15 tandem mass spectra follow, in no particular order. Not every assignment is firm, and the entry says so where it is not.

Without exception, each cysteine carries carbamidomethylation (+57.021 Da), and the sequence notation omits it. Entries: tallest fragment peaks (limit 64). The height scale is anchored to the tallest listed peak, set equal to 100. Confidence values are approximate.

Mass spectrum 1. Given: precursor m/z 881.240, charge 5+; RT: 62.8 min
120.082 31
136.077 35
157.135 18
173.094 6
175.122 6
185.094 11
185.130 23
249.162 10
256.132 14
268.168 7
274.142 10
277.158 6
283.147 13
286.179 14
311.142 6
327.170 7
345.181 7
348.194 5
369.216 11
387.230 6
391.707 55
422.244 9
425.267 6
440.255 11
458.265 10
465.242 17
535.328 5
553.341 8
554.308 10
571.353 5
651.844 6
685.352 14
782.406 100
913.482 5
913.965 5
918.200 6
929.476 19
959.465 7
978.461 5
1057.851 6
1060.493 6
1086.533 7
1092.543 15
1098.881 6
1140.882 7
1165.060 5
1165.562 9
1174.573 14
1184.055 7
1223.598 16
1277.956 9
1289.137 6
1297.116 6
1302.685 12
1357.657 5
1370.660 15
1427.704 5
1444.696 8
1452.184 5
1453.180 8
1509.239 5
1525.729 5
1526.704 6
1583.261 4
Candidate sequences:
* LATTALYFTYSALEEEMERNKDHPAFAPLYFPMELHR (secure, 99%)
Modified residues: none; Elemental formula: C202H297N49O58S2; Source protein: Heme oxygenase 2 (HMOX2, P30519)
Fragment annotation:
ion	m/z
immonium F	120.08
immonium Y	136.08
a2	157.14
internal AT	173.09
y1	175.12
b2	185.13
internal LY-CO	249.16
internal ATT-H2O	256.13
b3-H2O	268.17
internal ATT	274.14
internal LY	277.16
internal YF-CO	283.15
b3	286.18
internal YF	311.14
internal ATTA	345.18
internal ALY	348.19
b4-H2O	369.22
b4	387.23
y6^2	391.71
y3	425.27
b5-H2O	440.26
b5	458.27
y7^2	465.24
b6-H2O	553.34
y4	554.31
b6	571.35
y10^2	651.84
y5	685.35
y6	782.41
y15^2	913.48
y7	929.48
y27^3	1086.53
y8	1092.54
y28^3	1140.88
y29^3	1174.57
y30^3	1223.60
y31^3	1277.96
b22^2	1289.14
y10	1302.69
b23^2	1357.66

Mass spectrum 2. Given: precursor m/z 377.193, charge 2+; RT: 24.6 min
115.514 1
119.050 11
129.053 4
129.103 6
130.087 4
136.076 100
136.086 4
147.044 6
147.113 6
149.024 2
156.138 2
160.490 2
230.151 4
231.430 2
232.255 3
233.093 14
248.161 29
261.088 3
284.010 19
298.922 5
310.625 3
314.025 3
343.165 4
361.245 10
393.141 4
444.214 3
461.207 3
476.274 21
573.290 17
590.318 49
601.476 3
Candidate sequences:
* YNDITK (secure, 99%)
Modified residues: none; Elemental formula: C33H52N8O12; Source protein: Large ribosomal subunit protein mL40 (MRPL40, Q9NQ50)
Fragment annotation:
ion	m/z
y1-H2O	129.10
y1-NH3	130.09
immonium Y	136.08
y1	147.11
y2-H2O	230.15
y2	248.16
b2-NH3	261.09
internal NDI	343.17
y3	361.25
b3	393.14
y4	476.27
y5-NH3	573.29
y5	590.32

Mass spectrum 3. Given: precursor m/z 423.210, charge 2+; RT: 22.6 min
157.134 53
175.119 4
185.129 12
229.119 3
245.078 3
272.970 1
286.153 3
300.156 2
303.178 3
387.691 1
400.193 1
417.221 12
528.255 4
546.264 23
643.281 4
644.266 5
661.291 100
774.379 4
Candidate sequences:
* ALDENQR (secure, 99%)
Modified residues: none; Elemental formula: C33H56N12O14; Source protein: Large ribosomal subunit protein mL46 (MRPL46, Q9H2W6)
Fragment annotation:
ion	m/z
a2	157.13
y1	175.12
b2	185.13
internal LD	229.12
internal DE	245.08
y2-NH3	286.15
b3	300.16
y2	303.18
y6^2	387.69
y3-NH3	400.19
y3	417.22
y4-H2O	528.26
y4	546.26
y5-H2O	643.28
y5-NH3	644.27
y5	661.29
y6	774.38

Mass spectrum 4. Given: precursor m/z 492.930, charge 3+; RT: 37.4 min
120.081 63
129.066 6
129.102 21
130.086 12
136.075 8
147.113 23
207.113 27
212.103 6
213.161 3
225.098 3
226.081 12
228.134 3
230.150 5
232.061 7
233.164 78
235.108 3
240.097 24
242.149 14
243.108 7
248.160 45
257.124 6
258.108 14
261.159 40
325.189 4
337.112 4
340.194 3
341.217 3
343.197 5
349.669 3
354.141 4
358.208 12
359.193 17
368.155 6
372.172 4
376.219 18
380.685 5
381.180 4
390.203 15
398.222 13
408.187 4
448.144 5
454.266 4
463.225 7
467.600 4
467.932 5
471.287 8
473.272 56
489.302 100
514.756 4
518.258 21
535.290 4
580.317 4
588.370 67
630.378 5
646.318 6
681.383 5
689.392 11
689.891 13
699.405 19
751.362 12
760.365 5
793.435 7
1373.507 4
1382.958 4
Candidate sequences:
* FLEQQNQVLQTK via the M+1 peak (favoured, 65%)
* FLEQQNQ[Deamidated]VLQTK (outside chance, 15%)
* FLEQQN[Deamidated]QVLQTK (outside chance, 10%)
Fragment annotation (first sequence):
ion	m/z
immonium F	120.08
y1-H2O	129.10
y1-NH3	130.09
y1	147.11
internal VL	213.16
internal QV	228.13
y2-H2O	230.15
a2	233.16
internal EQ-H2O	240.10
internal LQ	242.15
internal QN	243.11
y2	248.16
internal QQ	257.12
internal EQ	258.11
b2	261.16
internal LQT-H2O	325.19
internal QVL	341.22
internal LQT	343.20
y3-H2O	358.21
y3-NH3	359.19
y3	376.22
b3	390.20
y4-H2O	471.29
y4	489.30
b4	518.26
y9-NH3^2	535.29
y5	588.37
b5	646.32
y6-NH3	699.41
b6	760.37

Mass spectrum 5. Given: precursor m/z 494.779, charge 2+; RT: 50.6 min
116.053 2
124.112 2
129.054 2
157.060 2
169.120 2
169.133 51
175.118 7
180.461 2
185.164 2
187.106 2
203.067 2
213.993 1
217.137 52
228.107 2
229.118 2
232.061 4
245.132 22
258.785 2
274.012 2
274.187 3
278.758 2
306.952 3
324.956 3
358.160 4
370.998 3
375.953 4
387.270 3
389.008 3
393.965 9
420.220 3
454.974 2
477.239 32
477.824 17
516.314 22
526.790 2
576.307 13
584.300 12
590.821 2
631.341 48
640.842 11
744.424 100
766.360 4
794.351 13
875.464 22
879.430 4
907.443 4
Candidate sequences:
* LMIDEIVR (secure, 99%)
Modified residues: none; Elemental formula: C43H77N11O13S; Source protein: Meiosis-specific nuclear structural protein 1 (MNS1, Q8NEH6)
Fragment annotation:
ion	m/z
y1	175.12
a2	217.14
internal ID	229.12
b2	245.13
y2	274.19
internal IDE	358.16
y3	387.27
y4	516.31
y5	631.34
y6	744.42
y7	875.46

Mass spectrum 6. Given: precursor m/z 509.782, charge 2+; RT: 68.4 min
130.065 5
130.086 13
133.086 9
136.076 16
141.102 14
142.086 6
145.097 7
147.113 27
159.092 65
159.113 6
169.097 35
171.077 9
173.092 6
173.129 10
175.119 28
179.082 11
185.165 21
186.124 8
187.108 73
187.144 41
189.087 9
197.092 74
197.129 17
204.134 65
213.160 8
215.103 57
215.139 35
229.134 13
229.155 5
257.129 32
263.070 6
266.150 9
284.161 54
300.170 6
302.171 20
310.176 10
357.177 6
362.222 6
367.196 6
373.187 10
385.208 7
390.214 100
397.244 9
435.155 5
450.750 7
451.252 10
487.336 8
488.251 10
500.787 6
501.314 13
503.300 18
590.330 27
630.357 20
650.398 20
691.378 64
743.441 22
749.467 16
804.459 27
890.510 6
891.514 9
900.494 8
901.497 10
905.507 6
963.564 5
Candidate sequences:
* [Acetyl]-ATITSLWGK (secure, 99%)
Modified residues: acetylation on the N-terminus; Elemental formula: C47H75N11O14
Fragment annotation:
ion	m/z
y1-NH3	130.09
y1	147.11
immonium W	159.09
internal TS-H2O	171.08
y2-H2O	186.12
a2	187.11
internal TI-CO	187.14
internal TS	189.09
b2-H2O	197.09
internal TI-H2O	197.13
y2	204.13
b2	215.10
internal TI	215.14
internal ITS-H2O	284.16
internal LW	300.17
internal ITS	302.17
b3-H2O	310.18
y3-NH3	373.19
y3	390.21
internal TSLW	488.25
y4	503.30
y5	590.33
y6	691.38
y7	804.46
y8	905.51

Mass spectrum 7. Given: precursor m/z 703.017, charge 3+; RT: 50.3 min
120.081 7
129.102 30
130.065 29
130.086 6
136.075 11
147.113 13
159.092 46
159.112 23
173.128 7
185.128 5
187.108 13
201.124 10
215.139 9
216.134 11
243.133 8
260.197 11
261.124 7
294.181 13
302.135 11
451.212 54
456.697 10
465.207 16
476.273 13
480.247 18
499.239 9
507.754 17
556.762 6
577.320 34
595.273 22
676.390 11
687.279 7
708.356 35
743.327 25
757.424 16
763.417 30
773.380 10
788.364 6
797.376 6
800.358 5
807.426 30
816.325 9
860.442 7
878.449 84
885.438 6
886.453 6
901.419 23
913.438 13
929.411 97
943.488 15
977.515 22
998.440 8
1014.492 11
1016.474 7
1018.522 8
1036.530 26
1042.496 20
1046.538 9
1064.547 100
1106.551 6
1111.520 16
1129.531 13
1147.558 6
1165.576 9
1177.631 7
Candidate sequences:
* LEDRDNWISVDSVTSEIK via the M+1 peak (probable, 90%)
Modified residues: none; Elemental formula: C90H144N24O34; Source protein: Desmoglein-2 (DSG2, Q14126)
Fragment annotation:
ion	m/z
y1-H2O	129.10
y1-NH3	130.09
y1	147.11
immonium W	159.09
internal SV-CO	159.11
internal IS-CO	173.13
internal SV	187.11
internal IS	201.12
a2	215.14
b2	243.13
y2	260.20
internal SVD	302.14
b7-NH3^2	456.70
b7^2	465.21
y4	476.27
b9-NH3^2	556.76
y5	577.32
y6	676.39
b6	743.33
y7	763.42
y8-H2O	860.44
y8	878.45
a7	901.42
b7	929.41
y9	977.52
b8	1042.50
y10-H2O	1046.54
y10	1064.55
b9-H2O	1111.52
b9	1129.53
y11	1177.63

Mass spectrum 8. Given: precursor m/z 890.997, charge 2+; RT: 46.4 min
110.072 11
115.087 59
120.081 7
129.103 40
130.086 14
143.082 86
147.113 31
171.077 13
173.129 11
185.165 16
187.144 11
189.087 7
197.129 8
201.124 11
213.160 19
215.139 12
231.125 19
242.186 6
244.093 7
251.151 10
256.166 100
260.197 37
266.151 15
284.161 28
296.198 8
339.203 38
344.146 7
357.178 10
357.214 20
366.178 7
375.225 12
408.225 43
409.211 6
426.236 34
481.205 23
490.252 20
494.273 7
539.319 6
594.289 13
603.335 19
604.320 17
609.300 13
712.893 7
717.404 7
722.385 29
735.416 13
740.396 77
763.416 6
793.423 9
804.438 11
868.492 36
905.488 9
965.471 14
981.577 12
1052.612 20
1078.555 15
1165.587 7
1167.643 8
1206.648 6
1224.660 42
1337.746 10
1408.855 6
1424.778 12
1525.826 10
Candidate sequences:
* [Carbamyl]-VLTSLGDAIKHLDDLK (secure, 99%)
Modified residues: carbamylation on the N-terminus; Elemental formula: C78H133N21O26; Source protein: Hemoglobin subunit gamma-2 (HBG2, P69892)
Fragment annotation:
ion	m/z
immonium H	110.07
a1	115.09
y1-H2O	129.10
y1-NH3	130.09
b1	143.08
y1	147.11
internal TS-H2O	171.08
internal SL-CO	173.13
internal LT-CO	187.14
internal TS	189.09
internal LT-H2O	197.13
internal SL	201.12
internal LT	215.14
y2-H2O	242.19
internal GDA	244.09
internal HL	251.15
b2	256.17
y2	260.20
b3-H2O	339.20
internal LDD	344.15
internal LGDA	357.18
b3	357.21
internal HLD	366.18
y3	375.23
b4-H2O	426.24
internal HLDD	481.21
y4	490.25
internal KHLD	494.27
b5-H2O	539.32
y5	603.34
y11-NH3^2	604.32
y13^2	712.89
y6-H2O	722.39
y6	740.40
y14^2	763.42
y7	868.49
y8	981.58
y9	1052.61
y10	1167.64
y11-H2O	1206.65
y11	1224.66
y12	1337.75
y13	1424.78
y14	1525.83

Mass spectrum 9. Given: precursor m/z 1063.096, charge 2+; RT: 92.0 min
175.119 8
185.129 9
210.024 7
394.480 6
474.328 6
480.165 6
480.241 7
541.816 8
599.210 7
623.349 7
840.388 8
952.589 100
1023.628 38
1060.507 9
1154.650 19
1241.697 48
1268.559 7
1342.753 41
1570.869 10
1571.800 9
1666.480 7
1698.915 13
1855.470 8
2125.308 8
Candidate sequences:
* LALQQDLTSMAPGLVIQAVR via the M+1 peak (probable, 90%)
Modified residues: none; Elemental formula: C93H162N26O28S; Source protein: Erlin-2 (ERLIN2, O94905)
Fragment annotation:
ion	m/z
y1	175.12
b2	185.13
y9	952.59
y10	1023.63
y11	1154.65
y12	1241.70
y13	1342.75
y15	1570.87
y16	1698.92

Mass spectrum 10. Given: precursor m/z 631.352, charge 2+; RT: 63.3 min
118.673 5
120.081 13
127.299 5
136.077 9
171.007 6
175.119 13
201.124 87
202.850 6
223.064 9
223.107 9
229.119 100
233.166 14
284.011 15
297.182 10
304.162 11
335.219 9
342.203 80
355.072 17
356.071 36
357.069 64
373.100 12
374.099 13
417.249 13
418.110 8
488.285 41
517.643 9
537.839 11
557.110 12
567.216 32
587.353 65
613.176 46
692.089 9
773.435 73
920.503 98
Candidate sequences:
* DLLFWVALER (secure, 99%)
Modified residues: none; Elemental formula: C61H92N14O15; Source protein: C-type lectin domain family 14 member A (CLEC14A, Q86T13)
Fragment annotation:
ion	m/z
immonium F	120.08
y1	175.12
a2	201.12
b2	229.12
y2	304.16
b3	342.20
y3	417.25
y4	488.29
y5	587.35
y6	773.44
y7	920.50

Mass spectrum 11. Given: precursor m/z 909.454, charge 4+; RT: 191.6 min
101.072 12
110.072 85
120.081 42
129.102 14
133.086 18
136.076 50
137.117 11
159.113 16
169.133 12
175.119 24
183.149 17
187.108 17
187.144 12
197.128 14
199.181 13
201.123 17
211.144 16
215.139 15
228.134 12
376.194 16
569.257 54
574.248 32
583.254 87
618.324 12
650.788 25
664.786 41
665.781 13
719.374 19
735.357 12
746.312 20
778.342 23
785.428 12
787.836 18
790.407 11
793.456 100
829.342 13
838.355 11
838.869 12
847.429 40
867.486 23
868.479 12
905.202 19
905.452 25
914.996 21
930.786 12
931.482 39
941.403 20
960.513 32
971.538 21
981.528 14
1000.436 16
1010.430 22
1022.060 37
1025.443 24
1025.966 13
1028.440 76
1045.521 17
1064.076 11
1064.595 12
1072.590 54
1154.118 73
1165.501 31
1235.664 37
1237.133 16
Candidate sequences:
* [Gln->pyro-Glu]-QGPGPSRDYSHYYTTIQDLRDKILGATIENSR (secure, 99%)
Modified residues: cyclisation to pyroglutamate on the N-terminus; Elemental formula: C158H244N46O53; Source protein: Keratin, type I cytoskeletal 19 (KRT19, P08727)
Fragment annotation:
ion	m/z
immonium Q	101.07
immonium H	110.07
immonium Y	136.08
y1	175.12
internal TI-CO	187.14
internal TI-H2O	197.13
internal TI	215.14
y3	376.19
b11-H2O^2	574.25
b11^2	583.25
y5	618.32
b12^2	664.79
y6	719.37
b13^2	746.31
b8	778.34
b14-H2O^2	787.84
y7	790.41
y14^2	793.46
b15-H2O^2	838.36
y8	847.43
precursor-NH3^4	905.20
precursor-NH3^4+i	905.45
y16^2	915.00
b9	941.40
y9	960.51
y17^2	971.54
b10-H2O	1010.43
y18^2	1022.06
b18^2	1025.44
b10	1028.44
y19-NH3^2	1064.08
y19^2	1072.59
y20^2	1154.12
b11	1165.50
y21^2	1235.66

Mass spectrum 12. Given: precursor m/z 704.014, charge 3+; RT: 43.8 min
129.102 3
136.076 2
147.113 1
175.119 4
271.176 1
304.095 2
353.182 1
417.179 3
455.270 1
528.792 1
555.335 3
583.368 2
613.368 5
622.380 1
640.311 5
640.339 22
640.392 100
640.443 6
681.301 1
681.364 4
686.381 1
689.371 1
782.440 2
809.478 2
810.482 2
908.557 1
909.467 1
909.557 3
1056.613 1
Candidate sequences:
* KFVEVM[Oxidation]TEYNATQSKYR (uncertain, 60%)
Fragment annotation:
ion	m/z
immonium Y	136.08
y1	175.12
y5	681.36

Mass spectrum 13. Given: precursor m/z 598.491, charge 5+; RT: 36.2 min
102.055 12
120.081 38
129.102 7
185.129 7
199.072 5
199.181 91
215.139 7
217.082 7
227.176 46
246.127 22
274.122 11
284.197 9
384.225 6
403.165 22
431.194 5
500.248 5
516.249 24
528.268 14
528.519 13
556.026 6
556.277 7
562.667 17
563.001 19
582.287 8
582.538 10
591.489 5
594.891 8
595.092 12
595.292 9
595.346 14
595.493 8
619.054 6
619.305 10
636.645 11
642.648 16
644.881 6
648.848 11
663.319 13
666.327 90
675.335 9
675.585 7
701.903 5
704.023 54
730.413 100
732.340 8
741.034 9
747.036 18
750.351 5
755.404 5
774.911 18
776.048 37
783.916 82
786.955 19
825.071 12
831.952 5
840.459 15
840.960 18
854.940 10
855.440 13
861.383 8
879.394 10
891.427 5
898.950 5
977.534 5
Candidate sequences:
* CLELFSELAEDKENYKKFYEAFSK (probable, 90%)
Modified residues: only the fixed ones; Elemental formula: C137H202N30O43S; Source protein: Heat shock protein HSP 90-beta (HSP90AB1, P08238)
Fragment annotation:
ion	m/z
immonium E	102.06
immonium F	120.08
y1-H2O	129.10
a2	246.13
b2	274.12
b3	403.17
b4	516.25
precursor-H2O^5	594.89
precursor-NH3^5	595.09
precursor-NH3^5+i	595.29
precursor-NH3^5+2i	595.49
y15^3	642.65
b5	663.32
y16^3	666.33
y17^3	704.02
b6-H2O	732.34
y18^3	747.04
b6	750.35
y19^3	776.05
y20^3	825.07
b7-H2O	861.38
b7	879.39
y7	891.43
y14^2	898.95

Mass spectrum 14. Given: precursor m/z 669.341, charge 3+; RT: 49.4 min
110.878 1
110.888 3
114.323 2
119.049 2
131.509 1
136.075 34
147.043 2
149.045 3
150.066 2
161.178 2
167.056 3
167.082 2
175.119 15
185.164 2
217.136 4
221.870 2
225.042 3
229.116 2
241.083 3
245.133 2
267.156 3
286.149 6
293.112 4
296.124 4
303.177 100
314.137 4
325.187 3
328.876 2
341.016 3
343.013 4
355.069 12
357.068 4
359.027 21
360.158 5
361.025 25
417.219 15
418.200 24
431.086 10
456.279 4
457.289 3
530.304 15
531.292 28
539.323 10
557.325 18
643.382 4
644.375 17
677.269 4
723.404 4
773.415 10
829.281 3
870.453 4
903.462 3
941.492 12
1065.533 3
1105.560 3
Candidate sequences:
* KDVLTPSEAYEELLN[Deamidated]QR (secure, 98%)
Modified residues: deamidation on N15; Elemental formula: C87H140N22O32; Source protein: Centrosome and spindle pole-associated protein 1 (CSPP1, Q1MSJ5)
Fragment annotation:
ion	m/z
immonium Y	136.08
y1	175.12
internal LN[Deamidated]	229.12
y2-NH3	286.15
internal YE	293.11
internal PSE-H2O	296.12
y2	303.18
internal PSE	314.14
b3-H2O	325.19
y3	418.20
b4	456.28
y4	531.29
b5-H2O	539.32
b5	557.33
y5	644.38
b7-H2O	723.40
y6	773.42
b8	870.45
b9	941.49
y8	1065.53

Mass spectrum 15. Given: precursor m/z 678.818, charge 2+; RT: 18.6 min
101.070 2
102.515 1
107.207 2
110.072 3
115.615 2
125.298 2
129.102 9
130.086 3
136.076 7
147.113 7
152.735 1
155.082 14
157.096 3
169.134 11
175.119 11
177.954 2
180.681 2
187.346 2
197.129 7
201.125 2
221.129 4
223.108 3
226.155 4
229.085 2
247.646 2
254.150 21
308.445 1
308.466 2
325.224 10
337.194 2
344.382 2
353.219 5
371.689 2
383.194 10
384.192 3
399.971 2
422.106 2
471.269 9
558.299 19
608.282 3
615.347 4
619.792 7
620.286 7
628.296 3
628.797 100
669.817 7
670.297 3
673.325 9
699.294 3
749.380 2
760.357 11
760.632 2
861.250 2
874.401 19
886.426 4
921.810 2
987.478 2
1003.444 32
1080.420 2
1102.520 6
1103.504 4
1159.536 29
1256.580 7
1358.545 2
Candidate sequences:
* VPGVENSDSPAQR via the M+1 peak (probable, 90%)
Modified residues: none; Elemental formula: C55H90N18O22; Source protein: Protein phosphatase 1 regulatory subunit 12C (PPP1R12C, Q9BZL4)
Fragment annotation:
ion	m/z
immonium Q	101.07
internal GV-CO	129.10
internal PG	155.08
internal GV	157.10
a2	169.13
y1	175.12
b2	197.13
a3	226.16
b3	254.15
a4	325.22
b4	353.22
internal PGVE	383.19
y4	471.27
y5	558.30
y12-H2O^2	619.79
y12-NH3^2	620.29
y12^2	628.80
precursor-NH3^2	669.82
y6	673.33
y7	760.36
y8	874.40
y9	1003.44
y10	1102.52
y11	1159.54
y12	1256.58

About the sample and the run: The sample derives from Homo sapiens. Enzymatic digestion was performed using trypsin. Fragmentation was carried out by HCD.